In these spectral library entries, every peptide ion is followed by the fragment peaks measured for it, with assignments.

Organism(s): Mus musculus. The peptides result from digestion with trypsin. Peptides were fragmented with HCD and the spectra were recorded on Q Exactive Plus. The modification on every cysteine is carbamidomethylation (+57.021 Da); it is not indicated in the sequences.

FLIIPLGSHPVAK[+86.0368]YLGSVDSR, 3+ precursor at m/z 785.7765
110.071 (98) [immonium H]  120.081 (321) [immonium F]  162.103 (39)  170.119 (74)  175.119 (51) [y1]
183.150 (60) [internal-IP-28]  190.098 (44)  199.181 (94) [internal-LI-28]  211.145 (46) [internal-IP]  227.176 (58) [internal-LI]
233.165 (630) [a2]  261.160 (999) [b2]  262.151 (506) [y2]  268.167 (50) [internal-PLG]  282.120 (37) [internal-GSH]
329.223 (51)  355.199 (57) [internal-PLGS]  374.245 (250) [b3]  446.253 (38)  464.262 (180)
474.248 (103)  492.257 (232) [internal-PLGSH]  620.301 (135) [y6]  688.377 (40)  733.389 (96) [y7]
748.904 (63) [y13-18(2+)]  757.902 (53) [y13(2+)]  829.930 (75) [y15(2+)]  886.982 (56)  896.450 (148) [y8]
925.992 (44) [y17-18(2+)]  926.494 (62) [y17-17(2+)]  935.003 (475) [y17(2+)]  973.544 (69)  991.546 (77) [y18(2+)]
1110.591 (78) [y9]  1136.608 (38)  1181.625 (93) [y10]  1280.689 (47) [y11]  1377.740 (692) [y12]
Assignment confidence: 0.90

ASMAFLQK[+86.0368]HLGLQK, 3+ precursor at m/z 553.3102
101.071 (174) [immonium Q]  104.053 (999) [immonium M]  110.071 (193) [immonium H]  120.081 (643) [immonium F]  129.103 (495) [y1-18]
130.086 (176) [y1-17]  131.082 (455) [a2]  143.082 (267)  147.113 (324) [y1]  159.077 (370) [b2]
170.118 (298)  173.482 (195)  175.091 (278) [internal-MA-28]  187.145 (168)  191.085 (254) [internal-SM-28]
191.118 (354) [internal-AF-28]  203.085 (277) [internal-MA]  219.080 (201) [internal-SM]  219.114 (357) [internal-AF]  233.165 (226)
258.145 (233) [y2-17]  272.107 (362) [b3-18]  275.172 (175) [y2]  290.118 (260) [b3]  350.155 (183) [internal-MAF]
445.281 (308) [y4]  510.803 (181) [y8-17(2+)]  558.362 (317) [y5]  575.855 (280) [y9(2+)]  576.349 (164)
649.393 (316) [y10(2+)]  649.886 (267)  684.911 (276) [y11(2+)]  695.422 (433) [y6]  763.454 (165)
891.515 (168)  909.559 (476) [y7]  1020.589 (221) [y8-17]  1037.621 (366) [y8]  1150.706 (246) [y9]
Assignment confidence: 0.90

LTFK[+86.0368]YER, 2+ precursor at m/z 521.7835
110.072 (58)  120.081 (391) [immonium F]  125.108 (46)  129.103 (91)  142.123 (160)
147.113 (61)  152.107 (226)  169.134 (65)  170.118 (379)  175.119 (291) [y1]
187.145 (477) [a2]  197.129 (96) [b2-18]  215.140 (161) [b2]  221.129 (170)  304.162 (93) [y2]
347.229 (45)  350.210 (40)  362.209 (110) [b3]  414.718 (81) [y5(2+)]  450.198 (79) [y3-17]
462.257 (57)  467.226 (525) [y3]  544.237 (51)  552.231 (61)  575.344 (45)
643.308 (40)  651.301 (59)  660.333 (52)  663.349 (54) [y4-18]  664.342 (57)
681.359 (595) [y4]  704.383 (75)  743.441 (43)  800.469 (102)  810.422 (57) [y5-18]
811.413 (42)  828.428 (999) [y5]  911.465 (70) [y6-18]  929.477 (568) [y6]  939.459 (113)
Assignment confidence: 0.90

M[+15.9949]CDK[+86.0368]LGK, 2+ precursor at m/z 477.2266
110.072 (163)  120.081 (112)  129.103 (417) [y1-18]  130.087 (218) [y1-17]  136.076 (999)
147.113 (341) [y1]  149.810 (84)  152.107 (248)  156.102 (325)  165.070 (175)
170.118 (398)  172.097 (77)  173.129 (94)  175.120 (116)  186.125 (114) [y2-18]
187.145 (99)  202.086 (54)  204.135 (607) [y2]  234.146 (123)  265.119 (214)
308.074 (66) [b2]  317.219 (245) [y3]  330.166 (86)  423.100 (70) [b3]  429.237 (65)
434.262 (223)  445.227 (205) [p-64(2+)]  490.197 (104) [internal-CDK[+86.0368]]  513.345 (50) [y4-18]  531.351 (124) [y4]
547.346 (86)  573.239 (56) [b4-64]  646.379 (215) [y5]  662.375 (209)  773.405 (58)
788.402 (56) [y6-18]  791.416 (122)  806.411 (146) [y6]  816.398 (94)  817.438 (53)
Assignment confidence: 0.90